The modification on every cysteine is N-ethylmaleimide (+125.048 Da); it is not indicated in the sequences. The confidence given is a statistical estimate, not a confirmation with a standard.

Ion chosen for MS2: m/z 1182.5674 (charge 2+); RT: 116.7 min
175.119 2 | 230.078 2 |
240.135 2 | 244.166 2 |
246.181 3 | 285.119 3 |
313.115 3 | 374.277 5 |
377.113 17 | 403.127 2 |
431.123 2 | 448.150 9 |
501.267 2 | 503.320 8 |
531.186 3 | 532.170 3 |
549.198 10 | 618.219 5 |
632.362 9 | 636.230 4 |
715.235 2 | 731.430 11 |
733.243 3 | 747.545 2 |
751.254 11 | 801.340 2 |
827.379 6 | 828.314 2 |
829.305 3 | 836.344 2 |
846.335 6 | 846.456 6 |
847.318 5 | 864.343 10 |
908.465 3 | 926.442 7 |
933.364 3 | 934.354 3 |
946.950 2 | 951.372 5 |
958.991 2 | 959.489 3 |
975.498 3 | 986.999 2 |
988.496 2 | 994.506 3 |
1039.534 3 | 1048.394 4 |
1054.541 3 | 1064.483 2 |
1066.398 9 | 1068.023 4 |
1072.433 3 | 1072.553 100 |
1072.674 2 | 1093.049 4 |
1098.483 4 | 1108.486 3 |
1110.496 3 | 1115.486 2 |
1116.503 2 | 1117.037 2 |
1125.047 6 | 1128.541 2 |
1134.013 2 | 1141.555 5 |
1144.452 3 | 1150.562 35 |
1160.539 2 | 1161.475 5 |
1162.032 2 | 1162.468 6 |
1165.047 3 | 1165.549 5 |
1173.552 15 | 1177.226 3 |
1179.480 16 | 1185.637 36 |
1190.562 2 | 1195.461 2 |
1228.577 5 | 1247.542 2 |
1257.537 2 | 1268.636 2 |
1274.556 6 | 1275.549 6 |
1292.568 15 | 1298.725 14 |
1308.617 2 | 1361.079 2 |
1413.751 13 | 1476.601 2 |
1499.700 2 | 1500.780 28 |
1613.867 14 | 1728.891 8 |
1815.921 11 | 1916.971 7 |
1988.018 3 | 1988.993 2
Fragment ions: b2 at 230.078 | y2 at 246.181 | b3-CH4SO at 313.115 | y3 at 374.277 | b3 at 377.113 | b4-NH3 at 431.123 | b4 at 448.150 | y4 at 503.320 | b5-H2O at 531.186 | b5-NH3 at 532.170 | b5 at 549.198 | b6-H2O at 618.219 | y5 at 632.362 | b6 at 636.230 | y6 at 731.430 | b7-H2O at 733.243 | b7 at 751.254 | a8 at 836.344 | b8-H2O at 846.335 | y7 at 846.456 | b8-NH3 at 847.318 | b8 at 864.343 | y16²⁺ at 908.465 | b9-H2O at 933.364 | b9-NH3 at 934.354 | b9 at 951.372 | y17²⁺ at 958.991 | y17²⁺ M+1 at 959.489 | y8 at 975.498 | y18²⁺ at 994.506 | b10-H2O at 1048.394 | y9-H2O at 1054.541 | b10 at 1066.398 | y19²⁺ at 1068.023 | y9 at 1072.553 | y20-CH4SO²⁺ at 1093.049 | b11-CH4SO at 1115.486 | y20²⁺ at 1125.047 | parent-CH4SO²⁺ at 1150.562 | b11-H2O at 1161.475 | b11-NH3 at 1162.468 | parent-H2O²⁺ at 1173.552 | b11 at 1179.480 | y10 at 1185.637 | b12-CH4SO at 1228.577 | b12-H2O at 1274.556 | b12-NH3 at 1275.549 | b12 at 1292.568 | y11 at 1298.725 | y12 at 1413.751 | y13 at 1500.780 | y14 at 1613.867 | y15 at 1728.891 | y16 at 1815.921 | y17 at 1916.971 | y18 at 1988.018
Best candidate: DNM(ox)ATSDLSDILPEDVEEKVK
ID confidence: confident
Formula: C98H162N24O41S
Calculated mass: 2363.1050 Da
Mass error: +6.4 ppm
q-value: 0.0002
Precursor neutral mass: 2363.120 Da
Order taken from the database: V20-K21

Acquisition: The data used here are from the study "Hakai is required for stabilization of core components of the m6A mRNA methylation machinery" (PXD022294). Species of origin: Drosophila melanogaster. The sample: strain: S2R+; material: cells; silac mix: Hakai knockdown (heavy) vs lacZ control knockdown (light), forward. Enzyme used for proteolysis: trypsin. MS2 spectra: HCD, acquired on Q Exactive Plus.